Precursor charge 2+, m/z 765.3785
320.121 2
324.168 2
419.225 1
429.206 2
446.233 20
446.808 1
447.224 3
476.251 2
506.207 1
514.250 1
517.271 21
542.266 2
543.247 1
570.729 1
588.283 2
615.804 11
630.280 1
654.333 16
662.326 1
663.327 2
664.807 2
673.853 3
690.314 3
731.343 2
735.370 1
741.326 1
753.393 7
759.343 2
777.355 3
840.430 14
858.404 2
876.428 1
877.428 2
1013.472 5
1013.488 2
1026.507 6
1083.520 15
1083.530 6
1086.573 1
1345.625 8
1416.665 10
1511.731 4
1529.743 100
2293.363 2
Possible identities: {"IADFGWSVHAPSSR": 0.99}
PTMs: none
Precursor error: +0.1 ppm
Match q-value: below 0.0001
Ion assignments:
320.121 2 int. DFG
324.168 2 int. SVH
419.225 1 a4
429.206 2 b4-H2O
446.233 20 y4
446.808 1 unknown
447.224 3 b4
476.251 2 unknown
506.207 1 unknown
514.250 1 unknown
517.271 21 y5
542.266 2 y10(2+)
543.247 1 unknown
570.729 1 unknown
588.283 2 unknown
615.804 11 y11(2+)
630.280 1 unknown
654.333 16 y6
662.326 1 a6
663.327 2 unknown
664.807 2 y12-NH3(2+)
673.853 3 unknown
690.314 3 b6
731.343 2 unknown
735.370 1 unknown
741.326 1 unknown
753.393 7 y7
759.343 2 b7-H2O
777.355 3 b7
840.430 14 y8
858.404 2 b8-H2O
876.428 1 b8
877.428 2 unknown
1013.472 5 unknown
1013.488 2 b9
1026.507 6 y9
1083.520 15 unknown
1083.530 6 y10
1086.573 1 unknown
1345.625 8 y12
1416.665 10 y13
1511.731 4 unknown
1529.743 100 prec
2293.363 2 unknown

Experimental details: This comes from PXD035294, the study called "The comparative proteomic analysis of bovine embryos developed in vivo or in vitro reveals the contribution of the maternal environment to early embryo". This one is from Bos taurus. Sample conditions: material: pool of 4 embryos; time: 4-6 cell stage. Digestion: trypsin. Mass spectrometer: timsTOF.